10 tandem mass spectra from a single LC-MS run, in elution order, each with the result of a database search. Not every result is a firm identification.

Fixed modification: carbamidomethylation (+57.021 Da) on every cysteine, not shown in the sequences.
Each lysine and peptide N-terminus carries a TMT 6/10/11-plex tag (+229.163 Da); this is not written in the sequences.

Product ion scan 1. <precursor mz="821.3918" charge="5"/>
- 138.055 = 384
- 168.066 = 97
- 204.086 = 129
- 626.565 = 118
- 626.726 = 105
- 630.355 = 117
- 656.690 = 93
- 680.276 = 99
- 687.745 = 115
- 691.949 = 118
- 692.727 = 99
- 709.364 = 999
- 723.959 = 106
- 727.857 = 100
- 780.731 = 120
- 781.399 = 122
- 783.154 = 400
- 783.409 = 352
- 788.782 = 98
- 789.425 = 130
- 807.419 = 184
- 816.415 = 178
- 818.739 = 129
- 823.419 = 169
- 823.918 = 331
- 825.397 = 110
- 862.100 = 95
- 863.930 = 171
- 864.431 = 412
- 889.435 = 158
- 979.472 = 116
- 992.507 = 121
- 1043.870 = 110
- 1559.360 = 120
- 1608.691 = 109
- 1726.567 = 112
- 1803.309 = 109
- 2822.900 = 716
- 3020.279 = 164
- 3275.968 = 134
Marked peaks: no ion series assigned
Possible identities: no reliable match

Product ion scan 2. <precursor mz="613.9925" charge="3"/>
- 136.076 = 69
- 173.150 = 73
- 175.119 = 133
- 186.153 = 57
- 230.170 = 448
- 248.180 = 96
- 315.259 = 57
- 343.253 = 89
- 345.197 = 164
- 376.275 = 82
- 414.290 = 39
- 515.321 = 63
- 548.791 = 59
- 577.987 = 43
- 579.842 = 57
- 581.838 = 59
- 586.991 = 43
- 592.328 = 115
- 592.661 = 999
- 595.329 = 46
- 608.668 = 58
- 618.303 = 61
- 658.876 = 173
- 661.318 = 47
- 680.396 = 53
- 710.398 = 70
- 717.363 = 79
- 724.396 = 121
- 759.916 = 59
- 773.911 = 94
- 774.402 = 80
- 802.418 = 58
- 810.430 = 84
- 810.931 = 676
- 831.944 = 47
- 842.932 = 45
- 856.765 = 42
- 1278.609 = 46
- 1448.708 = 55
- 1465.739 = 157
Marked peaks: y1 +R (175.119); b1 +L (343.253); b2 +A (414.290); b5^2+ +EKE (515.321); b6^2+ +E (579.842); b8^2+ +TG (658.876); b9^2+ +M (724.396); b10^2+ +A (759.916); y6-64 (618.303); a1 (315.259); precursor-64^3+ (592.661); cleaved tag (230.170)
Possible identities:
#1 LAEKEETGMAM[Oxidation]R | 75%

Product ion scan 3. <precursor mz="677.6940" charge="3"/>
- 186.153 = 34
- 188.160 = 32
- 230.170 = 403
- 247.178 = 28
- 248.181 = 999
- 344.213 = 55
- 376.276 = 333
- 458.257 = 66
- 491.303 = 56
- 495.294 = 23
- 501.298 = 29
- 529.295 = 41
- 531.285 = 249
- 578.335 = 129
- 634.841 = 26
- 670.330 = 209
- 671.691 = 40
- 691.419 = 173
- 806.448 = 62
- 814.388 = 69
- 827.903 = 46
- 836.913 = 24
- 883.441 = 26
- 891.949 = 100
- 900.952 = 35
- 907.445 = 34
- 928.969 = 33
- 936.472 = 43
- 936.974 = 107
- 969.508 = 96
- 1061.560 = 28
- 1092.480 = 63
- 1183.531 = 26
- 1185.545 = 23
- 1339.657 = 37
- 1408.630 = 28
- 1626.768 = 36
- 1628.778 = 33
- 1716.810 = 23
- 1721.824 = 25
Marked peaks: no ion series assigned
Possible identities: unidentified

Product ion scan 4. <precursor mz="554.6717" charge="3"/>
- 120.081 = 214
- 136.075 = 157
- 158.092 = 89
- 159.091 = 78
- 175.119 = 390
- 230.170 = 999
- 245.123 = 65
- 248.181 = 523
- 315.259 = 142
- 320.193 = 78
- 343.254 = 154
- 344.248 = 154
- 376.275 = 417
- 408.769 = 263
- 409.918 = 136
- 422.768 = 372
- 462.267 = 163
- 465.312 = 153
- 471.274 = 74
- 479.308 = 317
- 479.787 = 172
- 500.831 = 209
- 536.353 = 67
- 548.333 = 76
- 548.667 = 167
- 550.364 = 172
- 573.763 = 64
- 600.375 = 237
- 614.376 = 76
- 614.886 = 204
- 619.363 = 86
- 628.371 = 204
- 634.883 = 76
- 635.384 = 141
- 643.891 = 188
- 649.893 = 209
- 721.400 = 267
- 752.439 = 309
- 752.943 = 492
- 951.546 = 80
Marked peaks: no ion series assigned
Possible identities: unknown

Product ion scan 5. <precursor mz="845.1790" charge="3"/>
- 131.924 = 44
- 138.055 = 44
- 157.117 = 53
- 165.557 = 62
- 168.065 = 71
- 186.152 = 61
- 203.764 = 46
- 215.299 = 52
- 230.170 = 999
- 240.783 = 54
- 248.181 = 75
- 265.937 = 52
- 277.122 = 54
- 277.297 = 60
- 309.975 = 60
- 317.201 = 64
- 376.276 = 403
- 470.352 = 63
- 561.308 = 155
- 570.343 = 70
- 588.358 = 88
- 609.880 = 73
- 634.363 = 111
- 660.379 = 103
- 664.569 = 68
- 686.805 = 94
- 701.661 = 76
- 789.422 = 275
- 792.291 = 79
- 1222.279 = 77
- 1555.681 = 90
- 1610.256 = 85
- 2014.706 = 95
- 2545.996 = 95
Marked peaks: no ion series assigned
Possible identities: unknown

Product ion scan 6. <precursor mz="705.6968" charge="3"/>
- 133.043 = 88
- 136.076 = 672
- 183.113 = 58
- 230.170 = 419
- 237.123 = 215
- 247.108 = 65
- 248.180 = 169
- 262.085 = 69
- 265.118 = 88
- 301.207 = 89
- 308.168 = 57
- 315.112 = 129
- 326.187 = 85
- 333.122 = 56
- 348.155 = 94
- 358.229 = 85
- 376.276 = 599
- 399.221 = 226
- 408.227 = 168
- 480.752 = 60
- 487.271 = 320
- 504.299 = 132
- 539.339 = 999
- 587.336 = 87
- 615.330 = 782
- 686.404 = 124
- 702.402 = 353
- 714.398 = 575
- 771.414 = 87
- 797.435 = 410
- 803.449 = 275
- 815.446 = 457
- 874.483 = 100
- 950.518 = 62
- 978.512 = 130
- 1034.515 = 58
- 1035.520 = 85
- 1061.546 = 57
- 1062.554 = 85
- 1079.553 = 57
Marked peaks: no ion series assigned
Possible identities: not identified

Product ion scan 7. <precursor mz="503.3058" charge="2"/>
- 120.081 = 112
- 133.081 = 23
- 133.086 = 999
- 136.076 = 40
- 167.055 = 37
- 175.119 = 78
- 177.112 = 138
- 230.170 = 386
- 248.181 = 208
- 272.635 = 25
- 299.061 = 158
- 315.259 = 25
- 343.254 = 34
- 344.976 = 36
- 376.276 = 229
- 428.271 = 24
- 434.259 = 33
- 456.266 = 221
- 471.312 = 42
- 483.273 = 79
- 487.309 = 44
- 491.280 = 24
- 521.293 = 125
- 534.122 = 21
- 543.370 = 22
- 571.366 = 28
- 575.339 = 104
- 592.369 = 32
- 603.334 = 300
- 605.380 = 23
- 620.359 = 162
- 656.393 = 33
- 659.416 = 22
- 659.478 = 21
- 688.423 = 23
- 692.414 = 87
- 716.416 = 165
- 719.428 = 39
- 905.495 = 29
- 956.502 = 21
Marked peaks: no ion series assigned
Possible identities: no reliable match

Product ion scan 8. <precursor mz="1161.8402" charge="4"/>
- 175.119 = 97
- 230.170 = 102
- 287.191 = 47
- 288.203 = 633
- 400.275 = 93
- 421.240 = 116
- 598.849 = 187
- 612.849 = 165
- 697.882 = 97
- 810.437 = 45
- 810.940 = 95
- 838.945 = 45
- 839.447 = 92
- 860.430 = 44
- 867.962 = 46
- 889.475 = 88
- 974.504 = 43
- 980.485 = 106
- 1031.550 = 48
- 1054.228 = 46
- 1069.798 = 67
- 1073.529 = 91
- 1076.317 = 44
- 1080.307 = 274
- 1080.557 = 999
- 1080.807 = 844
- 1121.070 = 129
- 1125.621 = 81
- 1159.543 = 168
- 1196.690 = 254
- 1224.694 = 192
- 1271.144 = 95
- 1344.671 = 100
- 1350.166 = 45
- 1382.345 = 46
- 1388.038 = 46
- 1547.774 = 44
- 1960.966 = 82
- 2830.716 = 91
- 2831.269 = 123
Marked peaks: no ion series assigned
Possible identities: not identified

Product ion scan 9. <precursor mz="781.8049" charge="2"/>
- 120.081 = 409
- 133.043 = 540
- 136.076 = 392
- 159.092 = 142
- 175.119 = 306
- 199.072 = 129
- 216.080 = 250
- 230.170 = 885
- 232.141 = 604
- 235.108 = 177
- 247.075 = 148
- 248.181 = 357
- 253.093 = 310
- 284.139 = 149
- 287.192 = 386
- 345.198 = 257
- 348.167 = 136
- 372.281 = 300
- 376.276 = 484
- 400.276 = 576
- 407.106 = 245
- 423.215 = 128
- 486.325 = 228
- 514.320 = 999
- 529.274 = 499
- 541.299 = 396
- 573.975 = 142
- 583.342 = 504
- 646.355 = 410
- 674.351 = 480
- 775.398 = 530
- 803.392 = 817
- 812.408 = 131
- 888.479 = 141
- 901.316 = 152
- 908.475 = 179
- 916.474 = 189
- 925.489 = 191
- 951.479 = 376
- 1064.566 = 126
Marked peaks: no ion series assigned
Possible identities: unknown

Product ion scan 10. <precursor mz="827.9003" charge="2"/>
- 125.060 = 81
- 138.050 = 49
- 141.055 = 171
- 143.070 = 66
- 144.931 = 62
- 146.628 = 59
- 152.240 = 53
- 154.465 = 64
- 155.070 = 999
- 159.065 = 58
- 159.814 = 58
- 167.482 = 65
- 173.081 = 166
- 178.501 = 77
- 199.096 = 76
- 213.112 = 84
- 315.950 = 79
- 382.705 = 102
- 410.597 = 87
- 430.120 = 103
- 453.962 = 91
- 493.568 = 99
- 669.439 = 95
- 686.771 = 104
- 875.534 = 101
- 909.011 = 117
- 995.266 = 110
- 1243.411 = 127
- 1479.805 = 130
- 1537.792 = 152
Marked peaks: no ion series assigned
Possible identities: no confident match

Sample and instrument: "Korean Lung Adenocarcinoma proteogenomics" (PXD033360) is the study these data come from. The sample derives from Homo sapiens. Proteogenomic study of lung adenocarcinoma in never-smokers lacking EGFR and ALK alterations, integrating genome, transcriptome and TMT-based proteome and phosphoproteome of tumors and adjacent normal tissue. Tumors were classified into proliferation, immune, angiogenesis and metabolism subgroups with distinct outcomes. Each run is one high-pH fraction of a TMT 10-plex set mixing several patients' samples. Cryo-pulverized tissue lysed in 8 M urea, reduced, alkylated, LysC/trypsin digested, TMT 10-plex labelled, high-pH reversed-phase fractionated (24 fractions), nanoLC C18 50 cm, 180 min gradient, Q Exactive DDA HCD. Sample conditions: material: lung tissue; clinical group: never-smoker lung adenocarcinoma without EGFR or ALK alteration; extract: tryptic peptides, high-pH reversed-phase fraction, global proteome; fraction: 15. The digest was prepared with trypsin. Spectra from Q Exactive, fragmentation method HCD.